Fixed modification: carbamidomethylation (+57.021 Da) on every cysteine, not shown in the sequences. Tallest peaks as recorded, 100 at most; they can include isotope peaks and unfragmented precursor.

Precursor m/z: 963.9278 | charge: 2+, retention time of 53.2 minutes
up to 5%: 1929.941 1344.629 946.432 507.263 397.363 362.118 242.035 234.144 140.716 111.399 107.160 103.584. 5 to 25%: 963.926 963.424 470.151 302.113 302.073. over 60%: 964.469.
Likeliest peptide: (-17.03)-QENDLEESQHQVCISK
P(correct): 0.90
Next best: -
Modifications: cyclisation to pyroglutamate on the N-terminus; Formula: C78H123N23O32S; Calculated monoisotopic mass: 1925.8425 Da; Precursor mass error: -0.8 ppm; Matched intensity: 21%; Bonds covered: 4 of 15; Neutral mass: 1925.841 Da; Order not shown by the fragments: Q1-D4, E6-V12, C13-I14, S15-K16
Fragment assignments: parent(2+) = 963.926 | b4 = 470.151 | y4 = 507.263 | y11 = 1344.629 | y2 = 234.144

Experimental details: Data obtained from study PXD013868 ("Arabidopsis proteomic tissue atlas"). The sample analysed here came from Arabidopsis thaliana. Experimental condition: strain: Columbia-0; genotype: wild type. The digesting enzyme was trypsin. Setup: Q Exactive HF, HCD.